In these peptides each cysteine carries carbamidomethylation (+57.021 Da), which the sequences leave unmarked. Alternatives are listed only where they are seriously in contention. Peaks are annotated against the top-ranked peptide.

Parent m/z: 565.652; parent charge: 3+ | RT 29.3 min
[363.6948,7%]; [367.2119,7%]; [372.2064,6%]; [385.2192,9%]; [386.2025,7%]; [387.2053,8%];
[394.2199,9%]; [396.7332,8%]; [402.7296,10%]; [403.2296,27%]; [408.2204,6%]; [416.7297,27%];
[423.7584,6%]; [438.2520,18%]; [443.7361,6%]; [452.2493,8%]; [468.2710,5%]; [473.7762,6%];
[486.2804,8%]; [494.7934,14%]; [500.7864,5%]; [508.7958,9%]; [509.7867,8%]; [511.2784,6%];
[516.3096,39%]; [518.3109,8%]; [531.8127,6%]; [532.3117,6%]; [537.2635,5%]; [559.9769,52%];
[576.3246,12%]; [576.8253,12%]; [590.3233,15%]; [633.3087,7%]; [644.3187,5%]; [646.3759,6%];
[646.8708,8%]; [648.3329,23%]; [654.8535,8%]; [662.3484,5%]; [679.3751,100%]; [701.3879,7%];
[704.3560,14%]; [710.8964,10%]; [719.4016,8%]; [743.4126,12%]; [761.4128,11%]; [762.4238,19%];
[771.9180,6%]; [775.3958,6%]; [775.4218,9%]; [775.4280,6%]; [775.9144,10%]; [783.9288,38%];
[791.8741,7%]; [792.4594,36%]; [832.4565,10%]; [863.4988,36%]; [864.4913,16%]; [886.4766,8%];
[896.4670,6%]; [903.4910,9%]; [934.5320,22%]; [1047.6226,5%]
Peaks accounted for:
- y3, 403.2296
- y4, 516.3096
- y5, 679.3751
- y6, 792.4594
- y6 2+, 396.7332
- y7, 863.4988
- y8, 934.5320
- y9, 1047.6226
- y13 2+, 783.9288
- b5, 648.3329
- b6, 761.4128
- b7, 832.4565
- b7 2+, 416.7297
- b8, 903.4910
- b8 2+, 452.2493
- b9 2+, 508.7958
- b10 2+, 590.3233
- b11 2+, 646.8708
- b12 2+, 710.8964
- y3-H2O, 385.2192
- y3-NH3, 386.2025
- y5-NH3, 662.3484
- y6-NH3, 775.4280
- y12-H2O 2+, 701.3879
- y13-NH3 2+, 775.4218
- b3-H2O, 387.2053
- b6-H2O, 743.4126
- b6-H2O 2+, 372.2064
- b7-NH3 2+, 408.2204
- b8-NH3 2+, 443.7361
- parent-NH3 3+, 559.9769
Candidates, best first:
- KFEDKLAALYIQQK - near certain
PTMs: none
Chemical formula: C79H127N19O22
Monoisotopic mass: 1693.9403 Da
Bond coverage: 9 of 13
Observed mass: 1693.934 Da
Order not fixed by the main ion series: F2-K5, Q13-K14

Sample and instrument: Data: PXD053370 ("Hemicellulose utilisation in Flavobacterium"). Material from Flavobacterium sp. F52 was analysed. Proteins were subjected to digestion with trypsin. Source instrument: Orbitrap Fusion.